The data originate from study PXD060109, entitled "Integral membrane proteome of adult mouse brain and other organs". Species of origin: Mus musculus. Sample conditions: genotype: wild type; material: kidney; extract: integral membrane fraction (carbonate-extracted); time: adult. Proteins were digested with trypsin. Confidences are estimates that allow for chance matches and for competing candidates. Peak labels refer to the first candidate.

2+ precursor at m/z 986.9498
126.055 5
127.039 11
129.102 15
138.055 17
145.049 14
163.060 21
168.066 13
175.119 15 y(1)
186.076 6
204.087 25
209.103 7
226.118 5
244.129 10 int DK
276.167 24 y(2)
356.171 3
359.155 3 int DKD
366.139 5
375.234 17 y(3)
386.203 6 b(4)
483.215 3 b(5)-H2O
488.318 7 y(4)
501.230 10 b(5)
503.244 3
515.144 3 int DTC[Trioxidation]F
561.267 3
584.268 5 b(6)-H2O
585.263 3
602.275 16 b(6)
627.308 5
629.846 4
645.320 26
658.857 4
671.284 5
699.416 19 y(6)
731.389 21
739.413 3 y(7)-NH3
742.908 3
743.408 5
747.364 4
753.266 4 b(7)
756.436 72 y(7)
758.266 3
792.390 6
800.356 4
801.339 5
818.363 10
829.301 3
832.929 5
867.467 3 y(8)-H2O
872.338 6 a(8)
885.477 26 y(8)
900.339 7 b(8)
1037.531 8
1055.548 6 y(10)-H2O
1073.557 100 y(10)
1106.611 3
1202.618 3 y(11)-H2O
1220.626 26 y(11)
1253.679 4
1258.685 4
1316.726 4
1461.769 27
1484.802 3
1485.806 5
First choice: AADKDTC[Trioxidation]FSTEGPNLVTR - 0.90
Modified residues: trioxidation on C7; Formula: C80H129N23O33S; Mass error: +0.3 ppm; Explained intensity: 55%; Cleavages seen: 12 of 17; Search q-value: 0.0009; Source protein: Albumin (Alb, P07724); Stretches of unproven order: A1-K4, S9-T10, P13-N14